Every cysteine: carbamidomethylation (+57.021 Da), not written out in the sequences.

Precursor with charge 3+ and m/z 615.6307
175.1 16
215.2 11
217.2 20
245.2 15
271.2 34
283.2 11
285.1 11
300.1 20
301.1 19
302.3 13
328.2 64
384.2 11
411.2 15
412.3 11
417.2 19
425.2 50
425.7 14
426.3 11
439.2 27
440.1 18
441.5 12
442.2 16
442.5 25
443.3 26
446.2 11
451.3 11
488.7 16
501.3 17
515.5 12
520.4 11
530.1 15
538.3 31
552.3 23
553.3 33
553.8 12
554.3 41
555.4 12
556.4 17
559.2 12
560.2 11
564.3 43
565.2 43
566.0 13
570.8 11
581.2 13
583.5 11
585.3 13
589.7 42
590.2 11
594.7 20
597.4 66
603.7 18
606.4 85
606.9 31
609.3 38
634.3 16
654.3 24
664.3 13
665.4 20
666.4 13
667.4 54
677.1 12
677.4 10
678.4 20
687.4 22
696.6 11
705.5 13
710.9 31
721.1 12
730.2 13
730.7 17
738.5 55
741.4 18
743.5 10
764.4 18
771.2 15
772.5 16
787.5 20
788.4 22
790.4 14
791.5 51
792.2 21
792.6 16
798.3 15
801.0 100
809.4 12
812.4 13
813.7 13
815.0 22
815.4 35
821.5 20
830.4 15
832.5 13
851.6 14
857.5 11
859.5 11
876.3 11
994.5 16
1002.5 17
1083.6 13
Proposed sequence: AVAM(+15.99)MSNTTAIAELYSR
Reliability: low, 50%
Could also be: AVAMM(+15.99)SNTTAIAELYSR [low, 50%]
Interpreted peaks (first sequence):
y1: 175.1
y3: 425.2
y4: 538.3
y5: 667.4
y6: 738.5
y7: 851.6
b10: 994.5
b11++: 554.3
b12++: 589.7
b14++: 710.9
y2-NH3: 245.2

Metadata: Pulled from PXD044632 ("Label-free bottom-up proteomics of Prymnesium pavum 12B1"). Taxonomy: Prymnesium parvum. Proteolysis: trypsin. Spectra were acquired by CID fragmentation; the instrument was Orbitrap Fusion. Fragment masses are of low resolution, good to about 0.5 m/z.